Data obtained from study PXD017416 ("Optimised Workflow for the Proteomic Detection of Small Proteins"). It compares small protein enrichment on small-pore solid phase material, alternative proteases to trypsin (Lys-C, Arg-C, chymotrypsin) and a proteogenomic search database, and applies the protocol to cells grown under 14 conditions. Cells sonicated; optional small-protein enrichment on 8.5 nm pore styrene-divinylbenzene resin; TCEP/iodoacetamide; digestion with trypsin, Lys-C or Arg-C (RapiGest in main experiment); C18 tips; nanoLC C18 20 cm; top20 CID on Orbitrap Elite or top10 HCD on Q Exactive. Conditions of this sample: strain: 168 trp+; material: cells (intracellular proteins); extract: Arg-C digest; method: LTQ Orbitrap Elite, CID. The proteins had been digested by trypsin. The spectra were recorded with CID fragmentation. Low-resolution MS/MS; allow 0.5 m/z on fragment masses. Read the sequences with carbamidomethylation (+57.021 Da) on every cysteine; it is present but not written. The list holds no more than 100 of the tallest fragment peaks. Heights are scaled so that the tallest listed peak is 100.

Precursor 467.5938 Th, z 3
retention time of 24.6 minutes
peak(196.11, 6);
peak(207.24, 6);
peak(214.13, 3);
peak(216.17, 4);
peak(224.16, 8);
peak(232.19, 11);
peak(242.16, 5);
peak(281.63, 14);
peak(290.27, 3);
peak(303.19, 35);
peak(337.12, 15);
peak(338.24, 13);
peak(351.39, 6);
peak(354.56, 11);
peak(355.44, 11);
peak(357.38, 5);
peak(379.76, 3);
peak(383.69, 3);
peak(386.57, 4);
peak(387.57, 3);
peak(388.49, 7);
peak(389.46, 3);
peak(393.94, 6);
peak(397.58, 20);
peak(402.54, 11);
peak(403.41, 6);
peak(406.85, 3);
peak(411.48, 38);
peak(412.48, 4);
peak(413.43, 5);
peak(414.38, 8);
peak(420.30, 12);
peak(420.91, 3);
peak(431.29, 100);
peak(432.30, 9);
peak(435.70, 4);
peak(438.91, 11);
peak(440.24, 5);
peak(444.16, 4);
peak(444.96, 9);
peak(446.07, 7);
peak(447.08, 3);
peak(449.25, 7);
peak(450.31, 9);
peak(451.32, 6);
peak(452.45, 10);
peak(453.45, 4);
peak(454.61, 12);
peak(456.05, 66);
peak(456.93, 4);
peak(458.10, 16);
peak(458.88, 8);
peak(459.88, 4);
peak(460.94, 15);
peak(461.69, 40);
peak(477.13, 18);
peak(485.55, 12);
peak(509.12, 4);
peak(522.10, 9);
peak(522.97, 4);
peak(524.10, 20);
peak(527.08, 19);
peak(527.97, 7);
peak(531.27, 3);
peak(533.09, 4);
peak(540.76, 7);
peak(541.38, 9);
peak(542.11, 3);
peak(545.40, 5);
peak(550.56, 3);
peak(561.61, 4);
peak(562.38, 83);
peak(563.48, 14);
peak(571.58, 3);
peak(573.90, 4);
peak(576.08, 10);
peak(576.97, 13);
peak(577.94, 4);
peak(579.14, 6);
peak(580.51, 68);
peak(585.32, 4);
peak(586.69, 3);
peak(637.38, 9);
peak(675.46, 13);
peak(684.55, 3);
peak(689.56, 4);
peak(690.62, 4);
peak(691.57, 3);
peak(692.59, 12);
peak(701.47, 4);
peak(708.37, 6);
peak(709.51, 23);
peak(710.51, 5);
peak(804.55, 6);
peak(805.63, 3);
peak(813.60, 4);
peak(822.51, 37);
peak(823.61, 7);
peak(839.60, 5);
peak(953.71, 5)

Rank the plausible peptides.
QLLKNELMQAGR
Chance of being right: 99%
Not ruled out: none

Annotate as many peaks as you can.
232.19 -> y2; 303.19 -> y3; 411.48 -> b7-H2O 2+; 420.30 -> b7 2+; 431.29 -> y4; 432.30 -> y4 iso1; 461.69 -> prec-H2O 3+; 524.10 -> y9 2+; 562.38 -> y5; 563.48 -> y5 iso1; 580.51 -> y10 2+; 675.46 -> y6; 804.55 -> y7; 805.63 -> y7 iso1; 839.60 -> b7

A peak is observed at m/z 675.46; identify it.
Ion: y6. m/z: 675.46. Corresponds to the last 6 residues (LMQAGR), charge 1+.